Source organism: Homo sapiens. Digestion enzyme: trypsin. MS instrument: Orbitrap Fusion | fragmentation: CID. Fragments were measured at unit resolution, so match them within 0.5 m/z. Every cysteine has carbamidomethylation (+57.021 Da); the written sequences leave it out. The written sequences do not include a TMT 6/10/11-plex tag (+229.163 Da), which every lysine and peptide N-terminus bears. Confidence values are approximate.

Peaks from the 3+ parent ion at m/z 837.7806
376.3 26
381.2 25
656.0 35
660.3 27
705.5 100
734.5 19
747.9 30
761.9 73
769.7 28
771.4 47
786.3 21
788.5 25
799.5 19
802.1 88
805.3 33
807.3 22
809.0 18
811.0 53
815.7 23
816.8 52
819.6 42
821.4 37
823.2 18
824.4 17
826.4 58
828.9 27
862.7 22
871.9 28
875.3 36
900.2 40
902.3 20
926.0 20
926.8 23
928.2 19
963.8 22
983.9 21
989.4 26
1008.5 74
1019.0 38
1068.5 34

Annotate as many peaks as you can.
376.3 [y(1)], 381.2 [b(4)^2+], 660.3 [y(4)], 705.5 [b(9)^2+], 761.9 [y(11)^2+ or b(10)^2+], 788.5 [y(5)], 805.3 [b(11)^2+], 862.7 [b(12)^2+], 902.3 [y(6)], 926.8 [b(13)^2+], 983.9 [b(14)^2+], 989.4 [b(6) or y(7)], 1019.0 [b(15)^2+], 1068.5 [b(16)^2+]

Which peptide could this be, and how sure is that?
1. YRPDMPCFLLSNQNAVK (99%)

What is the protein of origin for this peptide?
Disks large-associated protein 5 (DLGAP5, Q15398), residues 123 to 139.

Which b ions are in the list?
b4, b9, b11, b12, b13, b14, b15 and b16.

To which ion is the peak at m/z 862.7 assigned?
The ion b(12)^2+ gives the peak at m/z 862.7; it corresponds to the first 12 residues (YRPDMPCFLLSN), charge 2+.

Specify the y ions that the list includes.
y1, y4, y5 and y6.